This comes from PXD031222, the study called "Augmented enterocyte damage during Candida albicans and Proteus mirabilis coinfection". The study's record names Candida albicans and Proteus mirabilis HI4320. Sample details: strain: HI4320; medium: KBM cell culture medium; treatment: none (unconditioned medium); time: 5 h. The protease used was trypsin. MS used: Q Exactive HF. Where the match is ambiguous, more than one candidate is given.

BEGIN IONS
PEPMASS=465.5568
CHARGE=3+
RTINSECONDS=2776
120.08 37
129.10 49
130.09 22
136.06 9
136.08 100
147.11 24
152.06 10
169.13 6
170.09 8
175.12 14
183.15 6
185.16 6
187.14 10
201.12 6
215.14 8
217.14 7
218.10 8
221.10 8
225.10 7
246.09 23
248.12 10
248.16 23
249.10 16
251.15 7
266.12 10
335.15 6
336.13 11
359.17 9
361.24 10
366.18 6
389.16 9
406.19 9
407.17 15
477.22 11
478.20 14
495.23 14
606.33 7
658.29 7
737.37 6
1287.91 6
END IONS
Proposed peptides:
1. QHSAAYMNMLTK | confident, 99%
PTMs: none; Chemical formula: C59H95N17O18S2; Calculated mass: 1393.6482 Da; Error: +0.2 ppm; Explained intensity: 75%; Protein: Inositol-1-monophosphatase (suhB, B4EZV1); Protein positions: 163-174
What each peak is: 147.11 -> y1 +K, 248.16 -> y2 +T, 361.24 -> y3 +L, 606.33 -> y5 +NM, 737.37 -> y6 +M, 266.12 -> b2 +QH, 495.23 -> b5 +SAA, 248.12 -> b5^2, 658.29 -> b6 +Y, 129.10 -> y1-H2O, 130.09 -> y1-NH3, 249.10 -> b2-NH3, 335.15 -> b3-H2O, 336.13 -> b3-NH3, 406.19 -> b4-H2O, 407.17 -> b4-NH3, 477.22 -> b5-H2O, 478.20 -> b5-NH3, 187.14 -> internal LT-CO, 215.14 -> internal LT, 218.10 -> internal MN-CO, 225.10 -> internal HS, 246.09 -> internal MN, 359.17 -> internal NML, 136.08 -> immonium Y